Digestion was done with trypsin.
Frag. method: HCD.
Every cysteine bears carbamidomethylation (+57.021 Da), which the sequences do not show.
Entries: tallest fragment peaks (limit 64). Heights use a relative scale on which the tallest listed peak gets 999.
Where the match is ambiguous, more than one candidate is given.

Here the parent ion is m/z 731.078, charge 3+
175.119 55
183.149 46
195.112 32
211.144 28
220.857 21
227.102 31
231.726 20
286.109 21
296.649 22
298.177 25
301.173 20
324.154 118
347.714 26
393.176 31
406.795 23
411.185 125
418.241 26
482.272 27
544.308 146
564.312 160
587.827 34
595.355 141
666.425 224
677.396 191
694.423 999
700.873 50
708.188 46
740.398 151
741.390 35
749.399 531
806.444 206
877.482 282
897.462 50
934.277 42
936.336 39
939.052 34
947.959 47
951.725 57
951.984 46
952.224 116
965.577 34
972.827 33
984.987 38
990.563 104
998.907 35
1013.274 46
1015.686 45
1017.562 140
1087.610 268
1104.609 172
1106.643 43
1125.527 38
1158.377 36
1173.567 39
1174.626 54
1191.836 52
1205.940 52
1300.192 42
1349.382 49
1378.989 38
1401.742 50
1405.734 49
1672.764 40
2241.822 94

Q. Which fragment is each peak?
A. 175.119 y1 +R | 564.312 y4 +FLE | 677.396 y5 +L | 806.444 y6 +Q[Deamidated] | 877.482 y7 +A | 990.563 y8 +L | 1087.610 y9 +P | 544.308 y9 2+ | 1174.626 y10 +S | 587.827 y10 2+ | 700.873 y12 2+ +PE | 749.399 y13 2+ +P | 482.272 b4 | 595.355 b5 +L | 298.177 b5 2+ | 694.423 b6 +V | 347.714 b6 2+ | 1017.562 b9 +PPE | 1104.609 b10 +S | 740.398 y13-H2O 2+ | 666.425 a6 | 183.149 int(PL-CO) | 195.112 int(PP) | 211.144 int(PL) | 227.102 int(PE) | 324.154 int(PPE) | 411.185 int(PPES)

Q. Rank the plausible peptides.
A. RPVELVPPESPLAQ[Deamidated]LFLER (prob. 99%)

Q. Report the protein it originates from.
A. Ankyrin repeat and SOCS box protein 9 (ASB9, Q96DX5), residues 234 to 252.

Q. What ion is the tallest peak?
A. At m/z 694.423: b6, corresponding to the first 6 residues (RPVELV), charge 1+.

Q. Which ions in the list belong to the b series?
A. b4, b5, b6, b9 and b10.